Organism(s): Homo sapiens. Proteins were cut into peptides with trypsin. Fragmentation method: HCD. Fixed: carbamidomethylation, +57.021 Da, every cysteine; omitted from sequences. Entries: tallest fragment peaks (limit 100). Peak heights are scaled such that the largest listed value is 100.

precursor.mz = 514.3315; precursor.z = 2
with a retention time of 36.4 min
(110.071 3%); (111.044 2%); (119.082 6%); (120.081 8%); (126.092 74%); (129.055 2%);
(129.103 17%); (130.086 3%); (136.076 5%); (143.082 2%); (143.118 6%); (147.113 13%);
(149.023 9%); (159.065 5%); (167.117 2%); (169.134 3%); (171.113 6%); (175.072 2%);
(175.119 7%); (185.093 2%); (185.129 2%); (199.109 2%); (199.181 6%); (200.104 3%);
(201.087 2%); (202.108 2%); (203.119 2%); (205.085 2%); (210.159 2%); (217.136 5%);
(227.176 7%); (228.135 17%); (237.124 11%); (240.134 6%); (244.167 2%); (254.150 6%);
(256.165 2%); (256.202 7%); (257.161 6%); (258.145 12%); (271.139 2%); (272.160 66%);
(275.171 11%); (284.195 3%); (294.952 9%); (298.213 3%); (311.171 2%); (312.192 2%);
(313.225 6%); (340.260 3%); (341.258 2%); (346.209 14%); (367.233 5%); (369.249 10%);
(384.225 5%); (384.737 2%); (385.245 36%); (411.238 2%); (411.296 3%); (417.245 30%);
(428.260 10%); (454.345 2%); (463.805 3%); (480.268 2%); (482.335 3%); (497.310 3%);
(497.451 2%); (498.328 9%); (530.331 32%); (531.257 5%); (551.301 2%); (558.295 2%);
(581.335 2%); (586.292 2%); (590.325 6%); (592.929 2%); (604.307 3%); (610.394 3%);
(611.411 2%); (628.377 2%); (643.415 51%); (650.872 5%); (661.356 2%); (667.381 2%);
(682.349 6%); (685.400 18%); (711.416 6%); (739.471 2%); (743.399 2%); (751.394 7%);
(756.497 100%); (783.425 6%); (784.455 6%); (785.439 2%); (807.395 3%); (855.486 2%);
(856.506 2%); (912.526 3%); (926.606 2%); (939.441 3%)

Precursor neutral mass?
1026.648 Da, calculated as (m/z − 1.00728) × 2.

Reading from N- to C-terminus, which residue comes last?
K, that is, lysine.

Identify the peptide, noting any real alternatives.
[Acetyl]-TKLLIAAQK
Probability correct: 0.85
Also possible: TK[Acetyl]LLIAAQK (0.10)

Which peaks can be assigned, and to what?
ion	m/z
y1-H2O	129.103
y1-NH3	130.086
internal AA	143.082
y1	147.113
internal IA	185.129
internal LL-CO	199.181
internal AQ	200.104
internal LL	227.176
a2	244.167
b2-H2O	254.150
internal IAA	256.165
y2-H2O	257.161
y2-NH3	258.145
internal AAQ	271.139
b2	272.160
y2	275.171
internal LIA	298.213
internal LLI	340.260
y3	346.209
b3-H2O	367.233
internal LIAA	369.249
internal IAAQ	384.225
b3	385.245
internal LLIA	411.296
y4	417.245
b4	498.328
y5	530.331
b5	611.411
y6	643.415
y7-NH3	739.471
y7	756.497

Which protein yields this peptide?
Erlin-1 (ERLIN1, O75477), residues 193 to 201; number of other genes with the same peptide: 1.

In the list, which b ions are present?
b2, b3, b4 and b5.

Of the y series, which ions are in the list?
y1, y2, y3, y4, y5, y6 and y7.

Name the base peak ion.
m/z 756.497: y7, the last 7 residues (LLIAAQK), charge 1+.